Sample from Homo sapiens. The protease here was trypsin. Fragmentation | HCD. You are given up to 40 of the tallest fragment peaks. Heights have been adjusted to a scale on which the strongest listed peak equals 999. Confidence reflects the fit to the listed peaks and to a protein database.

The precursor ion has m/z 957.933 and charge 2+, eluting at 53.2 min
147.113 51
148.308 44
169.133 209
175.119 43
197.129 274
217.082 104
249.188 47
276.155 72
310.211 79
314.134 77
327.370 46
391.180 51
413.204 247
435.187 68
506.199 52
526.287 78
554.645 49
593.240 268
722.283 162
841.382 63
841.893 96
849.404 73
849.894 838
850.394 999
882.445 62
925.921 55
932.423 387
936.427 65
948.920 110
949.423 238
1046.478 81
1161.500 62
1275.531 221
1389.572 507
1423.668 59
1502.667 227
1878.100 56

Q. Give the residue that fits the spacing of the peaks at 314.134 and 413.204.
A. The gap amounts to 99.070; the matching residue is valine (V) at residue mass 99.068.

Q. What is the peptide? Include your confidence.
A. SEPVINNDNPLESN(+0.98)DEK
P(correct): 0.99

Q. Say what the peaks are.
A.
- y1, 147.11
- y2, 276.16
- y3, 391.18
- y5, 593.24
- y6, 722.28
- y8, 932.42
- y10, 1161.50
- y11, 1275.53
- y12, 1389.57
- y13, 1502.67
- y15²⁺, 849.89
- b2, 217.08
- b3, 314.13
- b4, 413.20
- b5, 526.29
- y15-NH3²⁺, 841.38
- prec-H2O²⁺, 948.92
- prec-NH3²⁺, 949.42
- int PV-CO, 169.13
- int PV, 197.13
- int PVI, 310.21
- y15²⁺+i, 850.39

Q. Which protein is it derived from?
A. Nuclear autoantigen Sp-100 (SP100, P23497), residues 350 to 366.

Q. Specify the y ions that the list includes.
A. y1, y2, y3, y5, y6, y8, y10, y11, y12, y13 and y15.